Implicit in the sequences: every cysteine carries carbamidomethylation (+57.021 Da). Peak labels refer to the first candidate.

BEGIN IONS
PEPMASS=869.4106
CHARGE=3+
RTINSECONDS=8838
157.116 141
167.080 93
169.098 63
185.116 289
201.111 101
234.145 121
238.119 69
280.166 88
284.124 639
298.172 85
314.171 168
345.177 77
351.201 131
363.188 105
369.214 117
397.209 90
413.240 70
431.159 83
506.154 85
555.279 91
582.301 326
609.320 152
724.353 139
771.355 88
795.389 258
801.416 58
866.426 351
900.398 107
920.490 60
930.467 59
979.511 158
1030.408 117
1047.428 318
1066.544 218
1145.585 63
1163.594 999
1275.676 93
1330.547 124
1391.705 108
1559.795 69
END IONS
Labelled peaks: 234.145 y2 +SK, 363.188 y3 +E, 609.320 y5 +FV, 724.353 y6 +D, 795.389 y7 +A, 866.426 y8 +A, 979.511 y9 +L, 1066.544 y10 +S, 1163.594 y11 +P, 582.301 y11^2, 1391.705 y13 +DL, 1559.795 y15 +PA, 314.171 b3 +IAE, 413.240 b4 +V, 771.355 b7 +END, 900.398 b8 +E, 1047.428 b9 +M(ox), 1330.547 b12 +PAD, 345.177 y3-H2O, 1145.585 y11-H2O, 1030.408 b9-NH3, 169.098 PA internal, 284.124 PAD internal, 369.214 PSLA internal, 397.209 PADL internal, 431.159 M(ox)PAD internal, 506.154 NDEM(ox) internal, 555.279 PSLAAD internal
Match: IAEVENDEM(ox)PADLPSLAADFVESK, near certain, 99%
Modifications: oxidation on M9
Precursor error: -0.2 ppm
Matched intensity: 81%
Cleavages seen: 16 of 23
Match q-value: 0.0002
Source protein: Albumin (ALB, P02768)
Neutral mass: 2605.210 Da
Cleavage: one end was not made by the enzyme

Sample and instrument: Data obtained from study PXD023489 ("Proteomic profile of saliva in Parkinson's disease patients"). Sample origin: Homo sapiens. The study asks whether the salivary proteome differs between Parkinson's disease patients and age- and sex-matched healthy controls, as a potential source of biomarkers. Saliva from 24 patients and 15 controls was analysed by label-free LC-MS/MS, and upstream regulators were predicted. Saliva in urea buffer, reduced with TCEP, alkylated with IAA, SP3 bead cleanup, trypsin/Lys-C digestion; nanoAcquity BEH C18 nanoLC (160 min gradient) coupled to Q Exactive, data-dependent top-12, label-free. Conditions of this sample: material: saliva. Enzyme: trypsin. These spectra were measured on Q Exactive.